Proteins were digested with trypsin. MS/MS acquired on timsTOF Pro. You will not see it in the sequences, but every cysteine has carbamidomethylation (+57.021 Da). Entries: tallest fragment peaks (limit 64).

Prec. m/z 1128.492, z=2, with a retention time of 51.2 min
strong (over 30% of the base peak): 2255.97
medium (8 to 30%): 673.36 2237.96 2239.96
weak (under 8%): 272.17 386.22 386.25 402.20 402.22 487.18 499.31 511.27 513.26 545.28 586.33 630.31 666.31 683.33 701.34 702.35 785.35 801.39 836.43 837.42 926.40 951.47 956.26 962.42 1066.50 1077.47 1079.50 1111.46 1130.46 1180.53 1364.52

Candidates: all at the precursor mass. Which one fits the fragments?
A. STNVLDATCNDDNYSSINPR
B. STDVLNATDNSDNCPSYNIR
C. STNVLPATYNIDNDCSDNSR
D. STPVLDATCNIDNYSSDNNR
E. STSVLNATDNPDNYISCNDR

A fits best. The matched b and y ions number 10 for A, 2 for B, 1 for C, 0 for D and 1 for E.

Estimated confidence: confident
Peak annotations: precursor at 2255.97, y6 at 673.36, y5 at 586.33, y3 at 386.22, b6 at 630.31, b7-H2O at 683.33, y2 at 272.17, y7 at 836.43, y10 at 1180.53, b9 at 962.42, b7 at 701.34, b4 at 402.20, b8-NH3 at 785.35